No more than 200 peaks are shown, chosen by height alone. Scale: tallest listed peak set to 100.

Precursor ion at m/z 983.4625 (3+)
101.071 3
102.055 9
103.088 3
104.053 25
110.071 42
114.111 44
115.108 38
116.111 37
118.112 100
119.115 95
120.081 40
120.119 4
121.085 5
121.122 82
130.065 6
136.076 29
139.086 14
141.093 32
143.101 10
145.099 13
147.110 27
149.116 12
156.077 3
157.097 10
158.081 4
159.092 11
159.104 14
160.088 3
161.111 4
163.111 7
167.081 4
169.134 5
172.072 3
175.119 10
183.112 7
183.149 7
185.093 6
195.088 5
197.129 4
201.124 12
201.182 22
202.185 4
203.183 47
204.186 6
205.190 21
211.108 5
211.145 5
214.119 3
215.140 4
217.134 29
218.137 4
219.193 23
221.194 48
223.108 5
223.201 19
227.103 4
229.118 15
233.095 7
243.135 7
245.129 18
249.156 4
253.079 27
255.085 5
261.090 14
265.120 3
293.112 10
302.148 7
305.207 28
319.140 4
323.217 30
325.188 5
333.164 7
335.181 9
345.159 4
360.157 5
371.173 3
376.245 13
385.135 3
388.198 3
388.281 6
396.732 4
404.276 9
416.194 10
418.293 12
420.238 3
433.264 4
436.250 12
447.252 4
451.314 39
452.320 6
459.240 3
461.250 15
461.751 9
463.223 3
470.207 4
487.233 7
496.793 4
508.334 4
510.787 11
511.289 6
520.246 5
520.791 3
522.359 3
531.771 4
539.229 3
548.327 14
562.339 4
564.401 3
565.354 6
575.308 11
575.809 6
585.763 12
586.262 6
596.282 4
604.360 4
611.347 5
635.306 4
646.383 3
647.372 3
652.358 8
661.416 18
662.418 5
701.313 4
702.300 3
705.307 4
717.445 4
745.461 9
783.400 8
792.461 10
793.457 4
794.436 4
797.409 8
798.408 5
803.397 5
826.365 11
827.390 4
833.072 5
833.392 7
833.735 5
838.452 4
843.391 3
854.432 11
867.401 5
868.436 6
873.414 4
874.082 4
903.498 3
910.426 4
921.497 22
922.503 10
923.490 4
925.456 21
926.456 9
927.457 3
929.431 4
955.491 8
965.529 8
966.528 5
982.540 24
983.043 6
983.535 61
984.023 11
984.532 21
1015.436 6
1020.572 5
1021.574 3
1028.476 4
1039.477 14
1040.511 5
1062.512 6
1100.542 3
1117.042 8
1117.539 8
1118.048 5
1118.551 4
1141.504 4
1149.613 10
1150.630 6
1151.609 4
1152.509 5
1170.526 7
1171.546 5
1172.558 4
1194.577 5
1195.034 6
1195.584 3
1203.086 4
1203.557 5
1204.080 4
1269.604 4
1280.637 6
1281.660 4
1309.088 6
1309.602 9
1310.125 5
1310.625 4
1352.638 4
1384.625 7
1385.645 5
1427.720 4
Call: [iTRAQ8plex]-MC[Carbamidomethyl]TEVNMVDLVTVHHEMGHIEY, probability 0.70
Annotation: 1015.436 y8, 1152.509 y9, 436.250 b1, 596.282 b2, 826.365 b4, 925.456 b5, 1039.477 b6, 1170.526 b7, 1269.604 b8, 1384.625 b9, 1100.542 b16 2+, 1194.577 b18 2+, 293.112 y2-H2O, 102.055 Imm-E, 104.053 Imm-M, 110.071 Imm-H, 136.076 Imm-Y, 114.111 reporter ion, 115.108 reporter ion, 116.111 reporter ion, 118.112 reporter ion, 119.115 reporter ion, 120.119 reporter ion, 121.122 reporter ion, 926.456 b5 iso1, 927.457 b5 iso2

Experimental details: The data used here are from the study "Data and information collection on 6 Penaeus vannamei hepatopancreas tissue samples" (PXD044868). The material is from Penaeus vannamei. Recorded for this sample: material: hepatopancreas; treatment: white spot syndrome virus infection; time: 12 h post infection. Protease: trypsin. MS instrument: Q Exactive HF.